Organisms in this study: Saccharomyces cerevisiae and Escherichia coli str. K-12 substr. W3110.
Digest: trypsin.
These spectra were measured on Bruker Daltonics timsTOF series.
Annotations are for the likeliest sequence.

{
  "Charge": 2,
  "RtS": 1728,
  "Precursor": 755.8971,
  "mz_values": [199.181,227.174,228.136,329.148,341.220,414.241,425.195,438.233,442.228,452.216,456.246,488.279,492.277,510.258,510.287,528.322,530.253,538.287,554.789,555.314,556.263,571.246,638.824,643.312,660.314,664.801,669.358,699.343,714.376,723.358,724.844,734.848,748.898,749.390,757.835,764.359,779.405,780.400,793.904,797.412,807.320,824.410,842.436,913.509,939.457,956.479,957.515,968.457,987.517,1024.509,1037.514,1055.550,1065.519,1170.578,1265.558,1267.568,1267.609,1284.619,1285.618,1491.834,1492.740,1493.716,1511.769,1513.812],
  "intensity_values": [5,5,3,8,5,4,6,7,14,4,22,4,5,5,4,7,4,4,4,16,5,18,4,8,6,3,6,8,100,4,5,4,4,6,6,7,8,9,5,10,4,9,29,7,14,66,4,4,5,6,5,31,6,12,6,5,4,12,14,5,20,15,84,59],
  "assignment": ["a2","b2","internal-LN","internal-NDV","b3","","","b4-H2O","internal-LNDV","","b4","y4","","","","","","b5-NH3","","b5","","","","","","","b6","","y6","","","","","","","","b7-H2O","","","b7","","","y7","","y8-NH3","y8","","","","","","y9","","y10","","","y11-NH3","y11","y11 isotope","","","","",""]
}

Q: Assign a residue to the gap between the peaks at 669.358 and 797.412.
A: The interval measures 128.054 and matches glutamine (Q), residue mass 128.059.

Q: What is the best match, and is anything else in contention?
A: LLNDVNQPEEALR, very strong

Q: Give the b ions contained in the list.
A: b2, b3, b4, b5, b6 and b7.

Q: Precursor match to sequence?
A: Calculated m/z 755.8966 implies an error of +0.6 ppm.